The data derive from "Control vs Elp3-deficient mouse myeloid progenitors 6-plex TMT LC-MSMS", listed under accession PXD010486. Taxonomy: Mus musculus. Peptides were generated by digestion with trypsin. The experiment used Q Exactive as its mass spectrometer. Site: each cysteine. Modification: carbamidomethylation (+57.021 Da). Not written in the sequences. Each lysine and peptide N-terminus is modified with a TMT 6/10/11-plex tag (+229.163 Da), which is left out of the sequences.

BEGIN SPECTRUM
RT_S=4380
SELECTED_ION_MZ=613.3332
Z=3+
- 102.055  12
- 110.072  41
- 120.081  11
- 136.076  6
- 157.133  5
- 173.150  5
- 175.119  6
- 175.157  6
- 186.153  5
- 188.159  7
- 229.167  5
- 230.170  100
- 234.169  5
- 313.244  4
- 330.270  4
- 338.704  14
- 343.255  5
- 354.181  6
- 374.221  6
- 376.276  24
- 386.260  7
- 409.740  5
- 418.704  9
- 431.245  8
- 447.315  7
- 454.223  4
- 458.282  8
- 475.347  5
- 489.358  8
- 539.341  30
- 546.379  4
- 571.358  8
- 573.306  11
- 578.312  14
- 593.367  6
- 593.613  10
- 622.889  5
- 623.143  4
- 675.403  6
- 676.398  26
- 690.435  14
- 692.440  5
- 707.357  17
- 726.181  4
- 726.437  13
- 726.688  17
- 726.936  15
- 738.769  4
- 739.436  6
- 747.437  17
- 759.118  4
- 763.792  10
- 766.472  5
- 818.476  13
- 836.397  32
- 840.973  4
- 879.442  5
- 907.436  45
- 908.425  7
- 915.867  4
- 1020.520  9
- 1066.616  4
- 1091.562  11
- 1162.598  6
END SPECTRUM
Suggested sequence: SNFEEALAAHKY (prob. 0.99)
Precursor mass error: +0.1 ppm
Share of listed intensity explained: 58%
Bond coverage: 9 of 11
Precursor neutral mass: 1836.978 Da
Order not fixed by the main ion series: S1-N2, K11-Y12
Fragment ions: 230.170: intact tag | 907.436: b6 | 110.072: imm H | 836.397: b5 | 539.341: y2 | 676.398: y3 | 747.437: y4 | 707.357: b4 | 578.312: b3 | 338.704: y3^2 | 818.476: y5 | 102.055: imm E | 120.081: imm F | 1091.562: b8 | 1020.520: b7 | 431.245: b2 | 1162.598: b9 | 374.221: y4^2 | 136.076: imm Y | 879.442: a6 | 409.740: y5^2